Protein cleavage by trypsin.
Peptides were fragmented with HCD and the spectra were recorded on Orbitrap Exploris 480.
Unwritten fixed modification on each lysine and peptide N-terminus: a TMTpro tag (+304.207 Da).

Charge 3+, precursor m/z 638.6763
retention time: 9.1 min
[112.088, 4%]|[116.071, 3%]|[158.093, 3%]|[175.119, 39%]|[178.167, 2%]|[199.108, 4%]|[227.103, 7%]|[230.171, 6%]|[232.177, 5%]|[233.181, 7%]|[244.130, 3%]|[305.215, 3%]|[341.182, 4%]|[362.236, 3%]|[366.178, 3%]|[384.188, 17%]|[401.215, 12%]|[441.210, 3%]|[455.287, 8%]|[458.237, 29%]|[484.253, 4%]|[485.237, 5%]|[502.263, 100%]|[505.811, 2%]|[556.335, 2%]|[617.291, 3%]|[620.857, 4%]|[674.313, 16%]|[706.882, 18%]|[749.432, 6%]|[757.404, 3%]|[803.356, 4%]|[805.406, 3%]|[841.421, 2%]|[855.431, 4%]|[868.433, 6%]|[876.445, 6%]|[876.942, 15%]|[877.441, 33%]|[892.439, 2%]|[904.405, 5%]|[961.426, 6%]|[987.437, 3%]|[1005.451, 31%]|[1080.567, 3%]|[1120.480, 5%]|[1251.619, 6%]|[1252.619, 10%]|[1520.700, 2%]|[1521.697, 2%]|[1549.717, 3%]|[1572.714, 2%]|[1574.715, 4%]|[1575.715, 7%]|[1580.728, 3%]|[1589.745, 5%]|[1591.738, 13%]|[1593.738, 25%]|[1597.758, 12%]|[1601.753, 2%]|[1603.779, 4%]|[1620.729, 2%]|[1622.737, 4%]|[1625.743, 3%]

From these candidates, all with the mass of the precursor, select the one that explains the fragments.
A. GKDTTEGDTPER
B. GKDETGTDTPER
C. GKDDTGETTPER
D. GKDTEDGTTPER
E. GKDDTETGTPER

GKDTTEGDTPER, choice A. b and y ions matched in the spectrum: 16 for A, 10 for B, 9 for C, 11 for D and 9 for E.

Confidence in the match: 0.99
Assigned peaks: 175.119 [y1]; 401.215 [y3]; 502.263 [y4]; 617.291 [y5]; 674.313 [y6]; 803.356 [y7]; 904.405 [y8]; 1005.451 [y9]; 1120.480 [y10]; 362.236 [b1]; 455.287 [b3^2]; 505.811 [b4^2]; 556.335 [b5^2]; 620.857 [b6^2]; 706.882 [b8^2]; 757.404 [b9^2]; 158.093 [y1-17]; 384.188 [y3-17]; 484.253 [y4-18]; 485.237 [y4-17]; 987.437 [y9-18]; 199.108 [internal-TP]; 227.103 [internal-PE]; 112.088 [imm R-17]; 305.215 [cleaved tag]